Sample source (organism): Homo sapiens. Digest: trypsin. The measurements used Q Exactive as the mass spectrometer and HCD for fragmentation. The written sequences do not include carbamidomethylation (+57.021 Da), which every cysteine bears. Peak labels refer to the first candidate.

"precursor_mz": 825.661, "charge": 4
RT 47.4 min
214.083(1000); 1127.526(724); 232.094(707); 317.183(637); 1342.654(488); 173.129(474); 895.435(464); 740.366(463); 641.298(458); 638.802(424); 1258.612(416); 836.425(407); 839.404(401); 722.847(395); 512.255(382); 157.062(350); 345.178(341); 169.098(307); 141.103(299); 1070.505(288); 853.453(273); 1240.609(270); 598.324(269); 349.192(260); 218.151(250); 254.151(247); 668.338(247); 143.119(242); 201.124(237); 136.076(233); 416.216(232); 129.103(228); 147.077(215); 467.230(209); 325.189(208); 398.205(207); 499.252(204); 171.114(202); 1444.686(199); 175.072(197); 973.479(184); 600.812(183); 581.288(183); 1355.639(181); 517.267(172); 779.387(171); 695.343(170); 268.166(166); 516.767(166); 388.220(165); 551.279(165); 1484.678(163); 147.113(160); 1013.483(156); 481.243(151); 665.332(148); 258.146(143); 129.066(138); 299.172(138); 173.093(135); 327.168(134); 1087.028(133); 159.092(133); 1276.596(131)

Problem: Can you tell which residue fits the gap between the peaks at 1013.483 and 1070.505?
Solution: The distance between the peaks is 57.022, which fits the residue mass of glycine (G), 57.021.

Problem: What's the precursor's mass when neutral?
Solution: 3298.615 Da. Working: subtract the proton mass 1.00728 from the m/z, then multiply by 4.

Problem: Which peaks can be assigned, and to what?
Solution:
- 147.11: y1
- 218.15: y2
- 349.19: y3
- 512.26: y4
- 641.30: y5
- 740.37: y6
- 853.45: y7
- 1013.48: y8
- 1070.51: y9
- 1127.53: y10
- 1240.61: y11
- 1355.64: y12
- 1484.68: y13
- 1258.61: y23^2
- 839.40: y23^3
- 1342.65: y25^2
- 895.44: y25^3
- 175.07: b2
- 232.09: b3
- 345.18: b4
- 416.22: b5
- 517.27: b6
- 129.10: y1-18
- 201.12: y2-17
- 836.43: y7-17
- 157.06: b2-18
- 214.08: b3-18
- 327.17: b4-18
- 398.21: b5-18
- 499.25: b6-18
- 598.32: b7-18
- 147.08: a2
- 317.18: a4
- 388.22: a5
- 129.07: GA internal
- 141.10: PA-28 internal
- 143.12: GL-28 internal
- 169.10: PA internal
- 171.11: GL internal
- 173.09: AT internal
- 258.15: SGL internal
- 268.17: VPA internal
- 668.34: PGLERD internal
- 136.08: Imm-Y

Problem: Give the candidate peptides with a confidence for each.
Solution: SSGLATVPAPGLERDHGAVEDLGGCLVEYMAK
Assignment confidence: secure

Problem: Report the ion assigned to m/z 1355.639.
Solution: You are looking at y12 at m/z 1355.639, which corresponds to the last 12 residues (DLGGCLVEYMAK), charge 1+.

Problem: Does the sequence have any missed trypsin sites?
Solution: Missed cleavages: 1; C-terminal to R14.

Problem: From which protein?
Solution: Phakinin (BFSP2, Q13515), residues 90 to 121.

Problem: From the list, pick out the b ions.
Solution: b2, b3, b4, b5 and b6.